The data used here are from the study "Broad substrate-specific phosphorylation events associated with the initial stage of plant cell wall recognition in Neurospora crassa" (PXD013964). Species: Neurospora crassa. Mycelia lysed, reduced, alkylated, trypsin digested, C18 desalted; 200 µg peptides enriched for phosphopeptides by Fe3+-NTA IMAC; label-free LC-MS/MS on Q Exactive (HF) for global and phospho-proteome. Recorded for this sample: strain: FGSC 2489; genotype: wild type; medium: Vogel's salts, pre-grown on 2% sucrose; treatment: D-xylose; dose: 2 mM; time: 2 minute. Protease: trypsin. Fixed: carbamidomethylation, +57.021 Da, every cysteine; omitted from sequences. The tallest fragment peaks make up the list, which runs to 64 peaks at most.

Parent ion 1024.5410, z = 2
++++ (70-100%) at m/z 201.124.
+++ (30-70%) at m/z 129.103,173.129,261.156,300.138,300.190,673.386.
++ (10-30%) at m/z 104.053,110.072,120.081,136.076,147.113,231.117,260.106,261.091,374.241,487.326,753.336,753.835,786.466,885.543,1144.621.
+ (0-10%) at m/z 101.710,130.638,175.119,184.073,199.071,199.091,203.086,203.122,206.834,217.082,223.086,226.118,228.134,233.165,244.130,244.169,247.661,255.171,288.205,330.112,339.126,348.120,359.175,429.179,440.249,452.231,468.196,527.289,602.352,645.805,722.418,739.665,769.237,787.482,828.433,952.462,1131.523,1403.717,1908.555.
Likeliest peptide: SLVMESSAVMQVLADLLNK, probability 99%
Elemental formula: C88H154N22O29S2; Monoisotopic mass: 2047.0693 Da; Backbone bonds with an ion: 10 of 18; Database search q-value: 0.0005; Protein match: E3 ubiquitin-protein ligase TOM1-like (B11B22.010, Q9P4Z1); Protein positions: 3319-3337; Organism: Neurospora crassa; Order not fixed by the main ion series: S1-L2, M4-Q11
Assignments: 104.053 -> imm. M, 129.103 -> y_1-H2O, 147.113 -> y_1, 173.129 -> a_2, 199.071 -> int ES-H2O, 201.124 -> b_2, 203.122 -> int VM-CO, 217.082 -> int ES, 228.134 -> int QV, 231.117 -> int VM, 244.130 -> y_2-NH3, 260.106 -> int MQ, 261.091 -> int ME, 261.156 -> y_2, 300.190 -> b_3, 330.112 -> int MES-H2O, 348.120 -> int MES, 359.175 -> int VMQ, 374.241 -> y_3, 487.326 -> y_4, 602.352 -> y_5, 673.386 -> y_6, 786.466 -> y_7, 885.543 -> y_8